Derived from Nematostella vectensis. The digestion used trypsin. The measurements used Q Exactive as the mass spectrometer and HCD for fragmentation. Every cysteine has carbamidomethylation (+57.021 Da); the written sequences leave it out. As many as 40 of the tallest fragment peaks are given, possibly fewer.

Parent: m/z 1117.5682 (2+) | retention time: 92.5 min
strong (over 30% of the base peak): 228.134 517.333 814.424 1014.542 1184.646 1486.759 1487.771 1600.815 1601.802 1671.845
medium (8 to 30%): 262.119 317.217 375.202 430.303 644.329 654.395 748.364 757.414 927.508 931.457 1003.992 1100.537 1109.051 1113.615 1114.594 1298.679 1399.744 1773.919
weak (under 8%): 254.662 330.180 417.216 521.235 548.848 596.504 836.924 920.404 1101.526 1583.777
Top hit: LNFSTANSTNAVSICHSLGLK
Probability correct: 0.99
Modifications: only the fixed ones; Elemental formula: C95H156N28O32S; Calculated mass: 2233.1161 Da; Precursor error: +2.6 ppm; Bonds covered: 16 of 20; Protein match: Phosphoribosylformylglycinamidine synthase (NEMVEDRAFT_v1g79992, A7RFF5); Organism: Nematostella vectensis; Order not shown by the fragments: L1-N2, S4-T5, G19-K21
Peak identities: 228.134 b2, 262.119 int NF, 317.217 y3, 375.202 b3, 430.303 y4, 517.333 y5, 654.395 y6, 748.364 b7, 814.424 y7, 927.508 y8, 1003.992 y19^2+, 1014.542 y9, 1109.051 parent-NH3^2+, 1113.615 y10, 1184.646 y11, 1298.679 y12, 1399.744 y13, 1486.759 y14, 1487.771 y14 isotope, 1583.777 y15-NH3, 1600.815 y15, 1671.845 y16